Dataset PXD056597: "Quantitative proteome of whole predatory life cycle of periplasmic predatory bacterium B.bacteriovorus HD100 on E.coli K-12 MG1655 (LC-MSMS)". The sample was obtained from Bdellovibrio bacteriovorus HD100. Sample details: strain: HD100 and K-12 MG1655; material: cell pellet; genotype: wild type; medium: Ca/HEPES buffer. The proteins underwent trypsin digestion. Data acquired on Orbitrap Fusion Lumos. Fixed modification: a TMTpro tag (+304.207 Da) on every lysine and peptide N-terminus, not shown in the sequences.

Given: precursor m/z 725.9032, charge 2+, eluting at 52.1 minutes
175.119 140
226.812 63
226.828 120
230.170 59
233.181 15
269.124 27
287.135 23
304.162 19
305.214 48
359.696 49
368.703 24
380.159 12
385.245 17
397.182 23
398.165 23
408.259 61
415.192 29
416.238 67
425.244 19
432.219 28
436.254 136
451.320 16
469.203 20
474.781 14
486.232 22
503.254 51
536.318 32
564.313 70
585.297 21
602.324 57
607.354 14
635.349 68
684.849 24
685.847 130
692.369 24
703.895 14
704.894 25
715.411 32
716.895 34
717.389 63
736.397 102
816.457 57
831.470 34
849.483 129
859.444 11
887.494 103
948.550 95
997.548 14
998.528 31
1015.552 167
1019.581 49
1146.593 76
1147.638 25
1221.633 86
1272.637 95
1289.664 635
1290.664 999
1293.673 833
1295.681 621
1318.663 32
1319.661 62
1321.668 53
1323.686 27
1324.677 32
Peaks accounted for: 175.119 y1; 304.162 y2; 432.219 y3; 503.254 y4; 602.324 y5; 715.411 y6; 816.457 y7; 887.494 y8; 1015.552 y9; 436.254 b1; 564.313 b2; 635.349 b3; 736.397 b4; 849.483 b5; 948.550 b6; 1019.581 b7; 1147.638 b8; 287.135 y2-NH3; 415.192 y3-NH3; 486.232 y4-NH3; 585.297 y5-NH3; 997.548 y9-H2O; 998.528 y9-NH3; 831.470 b5-H2O; 408.259 a1; 536.318 a2; 607.354 a3; 716.895 parent-H2O 2+; 717.389 parent-NH3 2+; 385.245 int. ATLV; 305.214 intact tag
ID: MQATLVAQER (0.99)
Modified residues: only the fixed ones; Elemental formula: C55[13C]7H108N16[15N]2O19S; Calculated monoisotopic mass: 1449.7934 Da; Protein: histidine kinase (Bd3750, Q6MH15)